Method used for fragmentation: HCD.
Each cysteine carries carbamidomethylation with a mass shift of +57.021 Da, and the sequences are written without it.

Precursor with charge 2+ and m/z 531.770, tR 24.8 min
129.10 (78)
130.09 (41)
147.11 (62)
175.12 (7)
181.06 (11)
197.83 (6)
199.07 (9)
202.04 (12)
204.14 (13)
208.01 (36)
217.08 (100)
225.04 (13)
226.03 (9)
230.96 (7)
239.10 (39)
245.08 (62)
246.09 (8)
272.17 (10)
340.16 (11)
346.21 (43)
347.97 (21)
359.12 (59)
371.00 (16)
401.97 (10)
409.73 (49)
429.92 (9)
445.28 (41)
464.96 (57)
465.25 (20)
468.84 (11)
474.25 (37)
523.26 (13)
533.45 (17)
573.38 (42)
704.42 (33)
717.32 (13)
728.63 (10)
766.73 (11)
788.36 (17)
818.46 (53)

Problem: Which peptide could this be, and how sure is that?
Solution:
#1 DENMKVAQK: 99%

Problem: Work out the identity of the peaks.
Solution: 129.10 [y(1)-H2O]; 130.09 [y(1)-NH3]; 147.11 [y(1)]; 217.08 [a(2)]; 245.08 [b(2)]; 246.09 [internal NM]; 346.21 [y(3)]; 359.12 [b(3)]; 409.73 [y(7)^2]; 445.28 [y(4)]; 465.25 [y(8)-H2O^2]; 474.25 [y(8)^2]; 523.26 [p-NH3^2]; 573.38 [y(5)]; 704.42 [y(6)]; 788.36 [b(7)]; 818.46 [y(7)]

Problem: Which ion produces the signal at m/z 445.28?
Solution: The peak at m/z 445.28 is the ion y(4), which here means the last 4 residues (VAQK), charge 1+.

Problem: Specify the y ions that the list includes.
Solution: y1, y3, y4, y5, y6, y7 and y8.